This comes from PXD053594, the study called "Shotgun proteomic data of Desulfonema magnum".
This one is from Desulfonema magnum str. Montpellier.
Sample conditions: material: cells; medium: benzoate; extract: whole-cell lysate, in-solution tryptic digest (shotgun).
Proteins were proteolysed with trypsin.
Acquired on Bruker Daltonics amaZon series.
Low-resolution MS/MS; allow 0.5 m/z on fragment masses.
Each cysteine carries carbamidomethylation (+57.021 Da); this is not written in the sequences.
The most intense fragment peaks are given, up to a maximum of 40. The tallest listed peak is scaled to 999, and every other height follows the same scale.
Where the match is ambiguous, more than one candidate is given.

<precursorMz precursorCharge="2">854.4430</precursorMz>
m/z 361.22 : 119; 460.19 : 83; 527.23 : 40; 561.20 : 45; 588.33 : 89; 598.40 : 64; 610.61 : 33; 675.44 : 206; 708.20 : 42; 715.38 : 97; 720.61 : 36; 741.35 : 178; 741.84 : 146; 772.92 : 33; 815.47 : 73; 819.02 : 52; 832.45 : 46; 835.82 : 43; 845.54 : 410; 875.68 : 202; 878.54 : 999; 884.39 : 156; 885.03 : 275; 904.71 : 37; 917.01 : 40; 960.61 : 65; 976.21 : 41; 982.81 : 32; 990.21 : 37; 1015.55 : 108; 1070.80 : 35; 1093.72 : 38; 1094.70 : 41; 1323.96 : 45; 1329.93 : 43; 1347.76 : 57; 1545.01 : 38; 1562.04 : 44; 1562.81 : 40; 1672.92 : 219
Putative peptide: LLGTCAGCSISQVTLK
Assignment confidence: near certain
Next best: none close
Molecular formula: C71H126N20O24S2; Calculated mass: 1706.8695 Da; Share of listed intensity explained: 40%; Bonds covered: 7 of 15; Protein's organism: Desulfonema magnum; Precursor neutral mass: 1706.871 Da; Order not shown by the fragments: G3-T4, C5-C8, S9-I10, S11-Q12, T14-L15
Assigned peaks:
361.22	y3 +TLK
460.19	y4 +V
675.44	y6 +SQ
875.68	y8 +SI
1323.96	y12
741.35	y14++ +GT
1347.76	b13
1562.04	b15 +TL
527.23	b5-H2O
598.40	b6-H2O
815.47	b8-H2O
1015.55	b10-H2O
1545.01	b15-NH3
588.33	y5 or a6
845.54	precursor-H2O++